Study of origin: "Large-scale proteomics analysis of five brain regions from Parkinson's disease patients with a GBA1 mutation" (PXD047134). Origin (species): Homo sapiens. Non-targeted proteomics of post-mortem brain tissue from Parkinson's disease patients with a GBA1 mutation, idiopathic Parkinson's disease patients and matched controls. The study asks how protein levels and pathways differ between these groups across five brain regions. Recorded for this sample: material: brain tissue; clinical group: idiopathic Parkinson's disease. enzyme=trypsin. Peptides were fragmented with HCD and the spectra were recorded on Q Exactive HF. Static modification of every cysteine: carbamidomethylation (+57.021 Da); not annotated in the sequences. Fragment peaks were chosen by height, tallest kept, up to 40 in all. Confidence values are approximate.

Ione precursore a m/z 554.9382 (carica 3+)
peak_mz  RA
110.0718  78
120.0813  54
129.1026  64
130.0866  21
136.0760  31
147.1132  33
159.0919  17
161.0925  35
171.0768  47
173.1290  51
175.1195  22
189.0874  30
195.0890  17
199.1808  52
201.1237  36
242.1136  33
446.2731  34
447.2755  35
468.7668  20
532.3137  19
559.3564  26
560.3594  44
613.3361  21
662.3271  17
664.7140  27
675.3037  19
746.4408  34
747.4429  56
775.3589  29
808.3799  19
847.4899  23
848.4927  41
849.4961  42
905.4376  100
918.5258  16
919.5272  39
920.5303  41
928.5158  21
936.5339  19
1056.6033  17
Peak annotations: H immonium (110.0718); F immonium (120.0813); y1-18 (129.1026); y1-17 (130.0866); Y immonium (136.0760); y1 (147.1132); a2 (173.1290); b2 (201.1237); y11(2+) (675.3037); y13(2+) (775.3589); y7 (808.3799); y8 (905.4376)
Candidate sequences: {"LSLCFHPPGYSEQK": 0.90}
PTMs: only the fixed ones
Elemental formula: C75H111N19O22S
Theoretical neutral mass: 1661.7872 Da
Precursor mass error: +3.4 ppm
Share of listed intensity explained: 39%
Bonds covered: 6 of 13
Protein match: Guanine nucleotide-binding protein-like 1 (GNL1, P36915)
Protein's organism: Homo sapiens
Measured neutral mass: 1661.793 Da
Stretches of unproven order: C4-H6, P8-Q13